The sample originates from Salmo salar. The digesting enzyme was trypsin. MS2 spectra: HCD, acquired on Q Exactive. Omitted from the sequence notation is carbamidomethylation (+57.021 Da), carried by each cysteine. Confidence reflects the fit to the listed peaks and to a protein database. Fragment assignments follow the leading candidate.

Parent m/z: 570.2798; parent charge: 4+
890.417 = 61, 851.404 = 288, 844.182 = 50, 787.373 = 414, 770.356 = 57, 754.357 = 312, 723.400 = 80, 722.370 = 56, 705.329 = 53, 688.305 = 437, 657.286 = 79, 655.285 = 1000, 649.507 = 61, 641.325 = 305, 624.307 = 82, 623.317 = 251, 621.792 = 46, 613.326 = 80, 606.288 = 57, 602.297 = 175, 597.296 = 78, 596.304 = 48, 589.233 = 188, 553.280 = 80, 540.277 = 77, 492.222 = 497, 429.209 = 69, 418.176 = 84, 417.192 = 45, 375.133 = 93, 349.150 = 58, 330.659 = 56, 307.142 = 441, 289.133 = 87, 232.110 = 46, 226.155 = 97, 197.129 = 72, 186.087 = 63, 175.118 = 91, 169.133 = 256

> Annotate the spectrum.
307.142 (y2 +CK), 492.222 (y4 +GQ), 655.285 (y5 +Y), 754.357 (y6 +V), 851.404 (y7 +P), 186.087 (b2 +NA), 429.209 (b4 +KD), 589.233 (b5 +C), 688.305 (b6 +V), 787.373 (b7 +V), 289.133 (y2-18), 417.192 (y3-18), 418.176 (y3-17), 770.356 (b7-17), 169.133 (internal VP-28), 197.129 (internal VP), 226.155 (internal PK), 349.150 (internal YGQ), 375.133 (internal DCV), 540.277 (internal PKAEN), 641.325 (internal PKAENT)

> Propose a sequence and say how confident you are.
NAKDCVVPKAENTPVYGQCK (confidence 0.99)

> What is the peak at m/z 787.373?
The ion observed at m/z 787.373 is b7. It represents the first 7 residues (NAKDCVV), charge 1+.

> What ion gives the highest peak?
mz=655.285; ion=y5; description=the last 5 residues (YGQCK), charge 1+

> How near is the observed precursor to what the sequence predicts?
m/z calculated: 570.2793. Resulting error: +0.8 ppm.